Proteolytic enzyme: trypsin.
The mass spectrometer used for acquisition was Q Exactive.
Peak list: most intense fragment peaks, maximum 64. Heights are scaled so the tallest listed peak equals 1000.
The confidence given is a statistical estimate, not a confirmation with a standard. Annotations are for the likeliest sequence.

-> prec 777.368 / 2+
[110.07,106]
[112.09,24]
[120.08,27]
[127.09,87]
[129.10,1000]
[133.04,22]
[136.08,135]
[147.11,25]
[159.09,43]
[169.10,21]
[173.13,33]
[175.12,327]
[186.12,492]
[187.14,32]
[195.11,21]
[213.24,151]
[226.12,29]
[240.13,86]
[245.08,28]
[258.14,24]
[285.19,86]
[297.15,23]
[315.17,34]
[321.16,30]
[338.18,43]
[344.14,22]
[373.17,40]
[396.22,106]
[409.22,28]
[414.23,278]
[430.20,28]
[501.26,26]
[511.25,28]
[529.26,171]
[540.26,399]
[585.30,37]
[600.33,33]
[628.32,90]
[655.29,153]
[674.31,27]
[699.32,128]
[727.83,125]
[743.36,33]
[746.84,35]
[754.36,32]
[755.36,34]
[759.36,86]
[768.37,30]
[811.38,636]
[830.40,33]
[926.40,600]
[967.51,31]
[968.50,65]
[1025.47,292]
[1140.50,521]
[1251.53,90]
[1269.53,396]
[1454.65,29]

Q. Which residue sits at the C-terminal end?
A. R, that is, arginine.

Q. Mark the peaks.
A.
112.09: imm. R-NH3
129.10: a2
136.08: imm. Y
175.12: y1
186.12: int(GK)
240.13: int(KE-H2O)
245.08: int(ED)
258.14: int(KE)
285.19: b3
297.15: int(GKE-H2O)
315.17: int(GKE)
321.16: y2-NH3
338.18: y2
344.14: int(EDV)
373.17: int(KED)
396.22: b4-H2O
409.22: y3
414.23: b4
430.20: int(GKED)
501.26: a5
511.25: b5-H2O
529.26: b5
540.26: y4
600.33: a6
628.32: b6
655.29: y5
699.32: y12^2+
727.83: y13^2+
743.36: b7
754.36: y6
768.37: prec-H2O^2+
811.38: y7
926.40: y8
1025.47: y9
1140.50: y10
1251.53: y11-H2O
1269.53: y11
1454.65: y13

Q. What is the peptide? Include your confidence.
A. VGKEDVDGVDMAYR
Match probability: 99%

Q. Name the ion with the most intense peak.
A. The identity of the m/z 129.10 peak is a2: the first 2 residues (VG), charge 1+, minus CO.